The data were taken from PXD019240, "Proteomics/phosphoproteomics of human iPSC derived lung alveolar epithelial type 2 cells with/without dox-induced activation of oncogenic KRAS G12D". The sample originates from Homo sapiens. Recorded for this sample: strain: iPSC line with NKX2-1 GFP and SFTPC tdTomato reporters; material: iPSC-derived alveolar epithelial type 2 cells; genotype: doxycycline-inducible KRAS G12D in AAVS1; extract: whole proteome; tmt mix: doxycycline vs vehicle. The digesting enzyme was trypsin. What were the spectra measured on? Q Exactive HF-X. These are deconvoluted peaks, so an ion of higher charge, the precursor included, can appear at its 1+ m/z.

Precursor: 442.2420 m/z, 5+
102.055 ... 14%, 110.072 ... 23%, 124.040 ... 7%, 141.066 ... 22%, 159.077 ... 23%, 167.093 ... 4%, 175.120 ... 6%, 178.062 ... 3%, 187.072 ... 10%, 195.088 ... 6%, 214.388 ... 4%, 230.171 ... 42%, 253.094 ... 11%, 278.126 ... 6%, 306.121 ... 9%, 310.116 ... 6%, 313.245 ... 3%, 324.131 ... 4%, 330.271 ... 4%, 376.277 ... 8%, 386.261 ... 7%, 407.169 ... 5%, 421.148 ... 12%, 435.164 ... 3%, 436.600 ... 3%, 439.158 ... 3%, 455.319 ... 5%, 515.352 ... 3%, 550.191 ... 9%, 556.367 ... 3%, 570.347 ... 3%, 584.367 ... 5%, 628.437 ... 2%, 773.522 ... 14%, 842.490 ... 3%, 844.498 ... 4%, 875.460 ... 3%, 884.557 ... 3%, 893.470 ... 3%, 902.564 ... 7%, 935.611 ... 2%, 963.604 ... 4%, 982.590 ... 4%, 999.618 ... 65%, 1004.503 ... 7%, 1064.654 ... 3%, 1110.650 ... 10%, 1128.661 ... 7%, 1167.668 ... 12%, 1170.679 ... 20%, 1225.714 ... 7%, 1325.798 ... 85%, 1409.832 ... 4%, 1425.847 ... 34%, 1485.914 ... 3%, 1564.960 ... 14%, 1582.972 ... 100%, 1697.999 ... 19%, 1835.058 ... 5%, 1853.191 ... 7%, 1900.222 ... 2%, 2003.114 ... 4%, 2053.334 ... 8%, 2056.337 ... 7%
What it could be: {"GEEGHDPK(tmt)EPEQLRK(tmt)": "firm"}
Modifications: a TMT 6/10/11-plex tag on K8 and a TMT 6/10/11-plex tag on K15 | Elemental formula: C89[13C]8H157N25[15N]2O31 | Calculated mass: 2206.1748 Da | Error: -0.5 ppm | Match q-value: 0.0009 | Order not shown by the fragments: G1-E2, E3-G4, Q12-R14
Annotated peaks:
102.055 ... 14% imm(E), 110.072 ... 23% imm(H), 124.040 ... 7% unknown, 141.066 ... 22% unknown, 159.077 ... 23% a2, 167.093 ... 4% internal GH-CO, 175.120 ... 6% unknown, 178.062 ... 3% unknown, 187.072 ... 10% b2, 195.088 ... 6% internal GH, 214.388 ... 4% unknown, 230.171 ... 42% whole tag, 253.094 ... 11% internal HD, 278.126 ... 6% unknown, 306.121 ... 9% internal EGH-H2O, 310.116 ... 6% internal GHD, 313.245 ... 3% unknown, 324.131 ... 4% internal EGH, 330.271 ... 4% unknown, 376.277 ... 8% y1, 386.261 ... 7% unknown, 407.169 ... 5% internal GHDP, 421.148 ... 12% unknown, 435.164 ... 3% unknown, 436.600 ... 3% unknown, 439.158 ... 3% internal EGHD, 455.319 ... 5% internal PK(tmt), 515.352 ... 3% y2-NH3, 550.191 ... 9% unknown, 556.367 ... 3% unknown, 570.347 ... 3% internal DPK(tmt), 584.367 ... 5% internal PK(tmt)E, 628.437 ... 2% y3-NH3, 773.522 ... 14% y4, 842.490 ... 3% unknown, 844.498 ... 4% unknown, 875.460 ... 3% unknown, 884.557 ... 3% y5-H2O, 893.470 ... 3% unknown, 902.564 ... 7% y5, 935.611 ... 2% unknown, 963.604 ... 4% unknown, 982.590 ... 4% y6-NH3, 999.618 ... 65% y6, 1004.503 ... 7% unknown, 1064.654 ... 3% unknown, 1110.650 ... 10% y7-H2O, 1128.661 ... 7% y7, 1167.668 ... 12% unknown, 1170.679 ... 20% unknown, 1225.714 ... 7% unknown, 1325.798 ... 85% unknown, 1409.832 ... 4% unknown, 1425.847 ... 34% unknown, 1485.914 ... 3% y8, 1564.960 ... 14% y9-H2O, 1582.972 ... 100% y9, 1697.999 ... 19% y10, 1835.058 ... 5% y11, 1853.191 ... 7% unknown, 1900.222 ... 2% unknown, 2003.114 ... 4% y13-H2O, 2053.334 ... 8% unknown, 2056.337 ... 7% unknown